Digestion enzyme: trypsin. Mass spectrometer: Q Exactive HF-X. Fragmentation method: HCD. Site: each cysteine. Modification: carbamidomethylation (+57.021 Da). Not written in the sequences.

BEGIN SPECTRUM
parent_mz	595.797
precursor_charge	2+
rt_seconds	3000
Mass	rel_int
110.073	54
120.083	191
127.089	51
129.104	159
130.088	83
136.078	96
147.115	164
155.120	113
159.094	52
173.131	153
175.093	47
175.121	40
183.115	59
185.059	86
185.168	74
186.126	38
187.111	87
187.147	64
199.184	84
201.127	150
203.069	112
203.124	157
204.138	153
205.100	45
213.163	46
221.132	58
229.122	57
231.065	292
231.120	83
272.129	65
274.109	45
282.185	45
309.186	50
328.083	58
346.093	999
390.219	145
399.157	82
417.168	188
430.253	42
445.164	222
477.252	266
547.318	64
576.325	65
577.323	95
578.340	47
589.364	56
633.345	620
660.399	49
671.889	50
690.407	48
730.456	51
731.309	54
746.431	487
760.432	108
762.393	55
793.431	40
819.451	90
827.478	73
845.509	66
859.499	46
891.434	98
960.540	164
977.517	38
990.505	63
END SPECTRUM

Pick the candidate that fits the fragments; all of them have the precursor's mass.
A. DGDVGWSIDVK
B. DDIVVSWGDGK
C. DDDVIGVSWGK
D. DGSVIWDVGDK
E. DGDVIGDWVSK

C. Matched b and y ions stand at 1 for A, 3 for B, 10 for C, 1 for D and 1 for E.

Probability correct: 99%
Assigned peaks: b3+ = 346.093; y6+ = 633.345; y7+ = 746.431; b2+ = 231.065; y4+ = 477.252; b4+ = 445.164; a4+ = 417.168; y1+ = 147.115; y1-H2O+ = 129.104; y2+ = 204.138; y3+ = 390.219; a2+ = 203.069; y2-NH3+ = 187.111; y1-NH3+ = 130.088; int(VI-CO) = 185.168; y5+ = 576.325; b3-H2O+ = 328.083; Imm-W = 159.094; int(VI) = 213.163; y2-H2O+ = 186.126